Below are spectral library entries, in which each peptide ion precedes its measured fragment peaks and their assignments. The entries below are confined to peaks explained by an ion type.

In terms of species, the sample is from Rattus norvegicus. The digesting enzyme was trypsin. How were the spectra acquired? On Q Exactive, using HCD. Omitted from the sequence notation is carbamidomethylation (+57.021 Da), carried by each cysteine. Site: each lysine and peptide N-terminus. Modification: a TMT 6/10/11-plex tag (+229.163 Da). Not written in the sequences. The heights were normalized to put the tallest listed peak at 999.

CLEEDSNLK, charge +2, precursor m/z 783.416
```text
133.043|19 imm C(cam)
230.170|999 cleaved tag
362.205|209 a1+
376.276|441 y1+
390.200|428 b1+
475.290|76 a2+
489.360|207 y2+
503.284|123 b2+
603.403|98 y3+
604.331|70 a3+
632.327|197 b3+
690.433|370 y4+
733.377|38 a4+
761.369|100 b4+
774.413|112 p-H2O++
774.906|146 p-NH3++
805.459|106 y5+
876.397|440 b5+
934.508|116 y6+
963.430|115 b6+
1049.480|55 a7+
1059.458|23 b7-H2O+
1063.544|95 y7+
1077.471|260 b7+
1162.559|30 a8+
1176.627|100 y8+
1190.559|93 b8+
```
Estimated probability: 99%